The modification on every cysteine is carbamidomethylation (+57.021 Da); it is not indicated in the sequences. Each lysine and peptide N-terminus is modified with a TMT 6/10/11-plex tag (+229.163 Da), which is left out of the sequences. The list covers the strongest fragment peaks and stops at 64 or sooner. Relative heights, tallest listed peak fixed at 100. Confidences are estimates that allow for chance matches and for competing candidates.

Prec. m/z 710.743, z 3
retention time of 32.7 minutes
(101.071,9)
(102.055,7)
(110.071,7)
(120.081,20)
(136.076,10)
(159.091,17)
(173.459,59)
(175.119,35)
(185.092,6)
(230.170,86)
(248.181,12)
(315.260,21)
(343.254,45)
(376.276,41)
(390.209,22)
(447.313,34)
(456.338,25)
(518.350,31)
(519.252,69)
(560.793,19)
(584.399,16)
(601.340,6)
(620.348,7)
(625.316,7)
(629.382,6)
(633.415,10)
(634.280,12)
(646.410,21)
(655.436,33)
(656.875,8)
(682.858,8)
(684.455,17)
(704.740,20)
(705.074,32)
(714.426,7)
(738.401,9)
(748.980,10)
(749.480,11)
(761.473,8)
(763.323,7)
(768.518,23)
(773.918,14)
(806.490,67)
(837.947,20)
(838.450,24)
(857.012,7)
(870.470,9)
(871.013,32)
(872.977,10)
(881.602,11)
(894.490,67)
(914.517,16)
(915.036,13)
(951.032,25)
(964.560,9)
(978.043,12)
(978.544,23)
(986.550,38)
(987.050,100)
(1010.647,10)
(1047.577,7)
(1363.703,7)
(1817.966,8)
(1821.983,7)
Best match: ILQALLEKEDESQR
Confidence in the match: almost certain
Modifications: only the fixed ones; Elemental formula: C87[13C]8H162N22[15N]2O30; Calculated mass: 2129.2098 Da; Protein: Trichoplein keratin filament-binding protein (TCHP, Q9BT92); Protein positions: 299-312; Neutral mass: 2129.207 Da
Marked peaks:
230.170  intact tag
519.252  y4
806.490  b10²⁺
894.490  y13²⁺
343.254  b1
175.119  y1
655.436  b4
705.074  precursor-NH3³⁺
871.013  b11²⁺
456.338  b2
838.450  y12²⁺ 13C
768.518  b5
390.209  y3
315.260  a1
837.947  y12²⁺
704.740  precursor-H2O³⁺
560.793  y7²⁺
684.455  b8²⁺
584.399  b3
773.918  y11²⁺
634.280  y5
881.602  b6
749.480  b9²⁺ 13C
748.980  b9²⁺
1010.647  b7
101.071  Imm-Q
738.401  y10²⁺
102.055  Imm-E
763.323  y6
625.316  y8²⁺

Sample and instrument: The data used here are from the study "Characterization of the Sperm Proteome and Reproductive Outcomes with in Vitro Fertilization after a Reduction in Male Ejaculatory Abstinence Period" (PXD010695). Sample organism: Homo sapiens. Experimental condition: material: sperm from semen; clinical group: normal. Digestion enzyme: trypsin. Precursors were fragmented using HCD; instrument: Orbitrap Fusion.